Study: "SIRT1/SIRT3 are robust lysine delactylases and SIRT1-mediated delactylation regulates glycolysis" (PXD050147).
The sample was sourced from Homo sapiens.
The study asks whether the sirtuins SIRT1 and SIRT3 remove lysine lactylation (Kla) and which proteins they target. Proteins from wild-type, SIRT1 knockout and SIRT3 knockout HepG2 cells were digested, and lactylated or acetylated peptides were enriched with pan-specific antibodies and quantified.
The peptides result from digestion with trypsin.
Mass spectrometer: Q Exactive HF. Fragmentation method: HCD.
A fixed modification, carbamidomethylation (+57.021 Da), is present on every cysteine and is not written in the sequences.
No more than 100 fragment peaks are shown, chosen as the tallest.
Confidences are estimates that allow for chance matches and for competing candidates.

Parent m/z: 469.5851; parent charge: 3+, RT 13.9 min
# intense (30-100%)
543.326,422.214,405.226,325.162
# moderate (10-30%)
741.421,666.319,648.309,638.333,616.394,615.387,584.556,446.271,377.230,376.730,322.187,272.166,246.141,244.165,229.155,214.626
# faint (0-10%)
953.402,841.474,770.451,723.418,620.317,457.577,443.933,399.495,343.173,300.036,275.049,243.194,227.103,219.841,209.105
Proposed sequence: EGRPPEPTPAK[Lactyl]R
Posterior probability: 40%
Observed mass: 1405.733 Da
Peak assignments: {"227.103": "int PE", "272.166": "y4++", "325.162": "b3-H2O", "343.173": "b3", "422.214": "b4-H2O", "446.271": "y3", "543.326": "y4", "648.309": "b6-H2O", "666.319": "b6", "723.418": "y6-H2O", "741.421": "y6"}